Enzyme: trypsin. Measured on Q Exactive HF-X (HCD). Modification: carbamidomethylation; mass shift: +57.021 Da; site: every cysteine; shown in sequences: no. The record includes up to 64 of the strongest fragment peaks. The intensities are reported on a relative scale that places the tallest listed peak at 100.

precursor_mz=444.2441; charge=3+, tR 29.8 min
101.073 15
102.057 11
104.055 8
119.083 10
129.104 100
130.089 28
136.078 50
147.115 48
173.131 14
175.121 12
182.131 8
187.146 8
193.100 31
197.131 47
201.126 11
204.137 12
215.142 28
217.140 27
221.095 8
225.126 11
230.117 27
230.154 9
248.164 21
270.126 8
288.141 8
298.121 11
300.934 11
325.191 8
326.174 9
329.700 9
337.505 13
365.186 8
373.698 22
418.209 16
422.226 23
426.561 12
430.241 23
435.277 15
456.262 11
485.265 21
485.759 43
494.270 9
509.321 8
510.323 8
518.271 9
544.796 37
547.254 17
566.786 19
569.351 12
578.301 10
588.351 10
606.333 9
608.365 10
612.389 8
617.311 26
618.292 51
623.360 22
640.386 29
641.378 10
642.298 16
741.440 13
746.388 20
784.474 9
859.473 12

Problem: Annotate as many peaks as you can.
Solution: 618.292 (y5), 485.759 (y8-NH3 2+), 544.796 (y9 2+), 215.142 (a2), 430.241 (y7 2+), 373.698 (y6 2+), 485.265 (y8-H2O 2+), 746.388 (y6), 547.254 (y4), 418.209 (y3), 101.073 (Q immonium), 175.121 (y1), 859.473 (y7), 102.057 (a1), 225.126 (b2-H2O), 494.270 (y8 2+), 326.174 (b3-H2O), 784.474 (b7), 365.186 (y6-NH3 2+)

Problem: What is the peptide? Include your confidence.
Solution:
1. ELTQLKAENER (99%)

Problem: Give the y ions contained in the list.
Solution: y1, y3, y4, y5, y6, y7, y8 and y9.

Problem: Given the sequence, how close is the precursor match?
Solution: Calculated m/z 444.2369 implies an error of +16.2 ppm.

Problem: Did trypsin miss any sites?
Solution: 1: after K6.

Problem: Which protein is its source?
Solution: Cell cycle protein GpsB (gpsB, A0AAW9JY55, Carnobacterium maltaromaticum), residues 45 to 55.